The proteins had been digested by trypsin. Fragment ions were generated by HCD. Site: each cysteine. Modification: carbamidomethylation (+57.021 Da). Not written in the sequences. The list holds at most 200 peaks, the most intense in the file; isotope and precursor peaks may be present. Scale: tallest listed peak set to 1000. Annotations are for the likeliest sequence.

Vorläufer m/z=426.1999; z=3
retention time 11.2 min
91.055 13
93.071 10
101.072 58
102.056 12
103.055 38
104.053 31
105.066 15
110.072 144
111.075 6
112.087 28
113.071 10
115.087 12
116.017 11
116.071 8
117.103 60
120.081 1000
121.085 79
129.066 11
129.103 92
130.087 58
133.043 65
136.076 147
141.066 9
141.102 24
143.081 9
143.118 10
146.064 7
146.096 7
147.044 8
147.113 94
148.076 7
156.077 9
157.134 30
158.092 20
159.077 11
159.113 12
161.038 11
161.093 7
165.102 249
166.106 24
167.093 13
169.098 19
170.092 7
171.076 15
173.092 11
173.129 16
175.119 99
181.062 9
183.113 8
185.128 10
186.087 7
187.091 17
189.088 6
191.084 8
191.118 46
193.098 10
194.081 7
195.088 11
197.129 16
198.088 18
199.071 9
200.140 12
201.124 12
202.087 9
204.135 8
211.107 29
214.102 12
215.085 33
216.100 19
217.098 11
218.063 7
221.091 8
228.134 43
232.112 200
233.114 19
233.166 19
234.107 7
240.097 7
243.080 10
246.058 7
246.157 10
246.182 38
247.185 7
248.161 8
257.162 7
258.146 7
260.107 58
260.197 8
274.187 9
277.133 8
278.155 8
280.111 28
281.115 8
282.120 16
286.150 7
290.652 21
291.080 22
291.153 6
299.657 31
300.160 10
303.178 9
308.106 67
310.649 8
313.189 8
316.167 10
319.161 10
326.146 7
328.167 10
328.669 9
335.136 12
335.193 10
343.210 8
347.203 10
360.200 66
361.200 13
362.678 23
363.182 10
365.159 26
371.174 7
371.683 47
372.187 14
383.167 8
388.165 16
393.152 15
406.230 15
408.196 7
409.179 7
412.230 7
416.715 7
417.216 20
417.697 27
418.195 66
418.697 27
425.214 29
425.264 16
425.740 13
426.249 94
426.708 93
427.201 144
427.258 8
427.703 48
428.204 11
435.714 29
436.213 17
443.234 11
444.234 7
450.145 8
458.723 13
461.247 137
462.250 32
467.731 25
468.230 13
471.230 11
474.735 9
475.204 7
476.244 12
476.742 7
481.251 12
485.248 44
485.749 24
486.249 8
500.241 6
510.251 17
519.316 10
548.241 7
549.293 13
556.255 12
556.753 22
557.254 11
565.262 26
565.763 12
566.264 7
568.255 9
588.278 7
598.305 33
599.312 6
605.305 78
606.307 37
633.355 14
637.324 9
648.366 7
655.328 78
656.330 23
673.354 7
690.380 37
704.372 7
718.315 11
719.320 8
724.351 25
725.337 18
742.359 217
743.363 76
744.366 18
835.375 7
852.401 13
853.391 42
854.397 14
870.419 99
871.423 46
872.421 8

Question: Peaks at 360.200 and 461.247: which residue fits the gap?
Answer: Spacing 101.047 -> threonine (T), residue mass 101.048.

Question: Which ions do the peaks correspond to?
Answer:
175.12  y1
303.18  y2
360.20  y3
461.25  y4
598.31  y5
299.66  y5²⁺
655.33  y6
328.17  y6²⁺
742.36  y7
371.68  y7²⁺
870.42  y8
435.71  y8²⁺
485.25  y9²⁺
565.26  y10²⁺
308.11  b2
158.09  y1-NH3
286.15  y2-NH3
443.23  y4-H2O
290.65  y5-H2O²⁺
319.16  y6-H2O²⁺
724.35  y7-H2O
725.34  y7-NH3
362.68  y7-H2O²⁺
852.40  y8-H2O
853.39  y8-NH3
476.24  y9-H2O²⁺
556.26  y10-H2O²⁺
556.75  y10-NH3²⁺
280.11  a2
141.07  TG-H2O internal
159.08  TG internal
167.09  GH-CO internal
186.09  GQ internal
195.09  GH internal
198.09  QS-H2O internal
200.14  VQ-CO internal
216.10  QS internal
228.13  VQ internal
232.11  CV-CO internal
260.11  CV internal
282.12  SGH internal
372.19  VQSG internal
383.17  SGHT internal
388.17  CVQ internal
101.07  imm. Q
110.07  imm. H
112.09  imm. R-NH3
120.08  imm. F
133.04  imm. C(cam)
111.08  imm. H iso1
121.09  imm. F iso1
233.11  CV-CO internal iso1
281.12  a2 iso1
291.15  y5-H2O²⁺ iso1
300.16  y5²⁺ iso1
328.67  y6²⁺ iso1
361.20  y3 iso1
363.18  y7-H2O²⁺ iso1
436.21  y8²⁺ iso1
444.23  y4-H2O iso1
462.25  y4 iso1
476.74  y9-H2O²⁺ iso1
485.75  y9²⁺ iso1
486.25  y9²⁺ iso2
557.25  y10-NH3²⁺ iso1
565.76  y10²⁺ iso1
566.26  y10²⁺ iso2
599.31  y5 iso1
656.33  y6 iso1
743.36  y7 iso1
744.37  y7 iso2
854.40  y8-NH3 iso1
871.42  y8 iso1
872.42  y8 iso2

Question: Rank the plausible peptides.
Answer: FCVQSGHTGQR (0.99)

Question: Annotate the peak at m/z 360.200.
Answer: That's y3 at m/z 360.200, in other words the last 3 residues (GQR), charge 1+.

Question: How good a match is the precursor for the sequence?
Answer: By calculation the m/z is 426.1999, which means an error of 0.0 ppm.

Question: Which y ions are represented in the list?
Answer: y1, y2, y3, y4, y5, y6, y7, y8, y9 and y10.